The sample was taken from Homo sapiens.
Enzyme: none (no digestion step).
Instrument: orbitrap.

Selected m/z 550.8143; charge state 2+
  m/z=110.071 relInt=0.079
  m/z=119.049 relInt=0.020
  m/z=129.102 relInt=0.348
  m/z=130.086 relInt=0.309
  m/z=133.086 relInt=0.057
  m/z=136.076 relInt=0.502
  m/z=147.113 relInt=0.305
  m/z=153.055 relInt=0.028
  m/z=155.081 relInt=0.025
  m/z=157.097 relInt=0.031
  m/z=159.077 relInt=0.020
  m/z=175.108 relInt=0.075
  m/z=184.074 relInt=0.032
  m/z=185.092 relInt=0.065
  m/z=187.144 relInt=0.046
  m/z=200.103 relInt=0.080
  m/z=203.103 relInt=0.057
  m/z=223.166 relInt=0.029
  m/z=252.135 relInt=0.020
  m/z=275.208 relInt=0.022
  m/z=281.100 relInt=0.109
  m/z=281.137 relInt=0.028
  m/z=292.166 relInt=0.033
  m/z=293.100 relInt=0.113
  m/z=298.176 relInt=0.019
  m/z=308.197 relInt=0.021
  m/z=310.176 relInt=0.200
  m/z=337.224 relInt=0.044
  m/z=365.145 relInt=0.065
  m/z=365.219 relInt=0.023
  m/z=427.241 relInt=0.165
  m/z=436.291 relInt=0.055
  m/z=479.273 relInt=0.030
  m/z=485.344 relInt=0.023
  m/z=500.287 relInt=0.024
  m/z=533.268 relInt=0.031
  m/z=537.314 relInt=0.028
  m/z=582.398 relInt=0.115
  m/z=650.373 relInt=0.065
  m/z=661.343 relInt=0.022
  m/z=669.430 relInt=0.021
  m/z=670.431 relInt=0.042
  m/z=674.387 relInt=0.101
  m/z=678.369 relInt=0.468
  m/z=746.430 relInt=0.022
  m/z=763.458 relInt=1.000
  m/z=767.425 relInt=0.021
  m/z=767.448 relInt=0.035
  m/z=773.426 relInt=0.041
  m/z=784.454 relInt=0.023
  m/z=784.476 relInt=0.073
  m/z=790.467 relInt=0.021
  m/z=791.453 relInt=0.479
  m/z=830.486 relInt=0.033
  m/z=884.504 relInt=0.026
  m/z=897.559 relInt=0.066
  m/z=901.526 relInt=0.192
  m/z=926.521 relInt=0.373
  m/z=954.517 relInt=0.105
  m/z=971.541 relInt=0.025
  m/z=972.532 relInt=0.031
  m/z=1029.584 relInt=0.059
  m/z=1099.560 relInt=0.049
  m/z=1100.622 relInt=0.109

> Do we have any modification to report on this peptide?
No, none to report.

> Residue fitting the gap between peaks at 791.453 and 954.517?
The gap comes to 163.064. The residue that fits is tyrosine (Y), residue mass 163.063.

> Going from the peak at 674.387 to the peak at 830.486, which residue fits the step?
Taking the difference yields 156.099, in agreement with arginine (R), residue mass 156.101.

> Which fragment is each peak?
147.113  y1 +K
310.176  y2 +Y
674.387  y6
830.486  y7 +R
901.526  y8 +A
1029.584  y9 +Q
200.103  b2 +AQ
427.241  b4 +AR
678.369  b7 +PPG
791.453  b8 +I
954.517  b9 +Y
129.102  y1-H2O
130.086  y1-NH3
292.166  y2-H2O
884.504  y8-NH3
661.343  b7-NH3
650.373  a7
763.458  a8
926.521  a9
1100.622  precursor
155.081  int(PG)
252.135  int(PPG)
365.219  int(PPGI)
136.076  Y immonium

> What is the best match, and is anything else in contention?
1) AQARPPGIYK (0.99)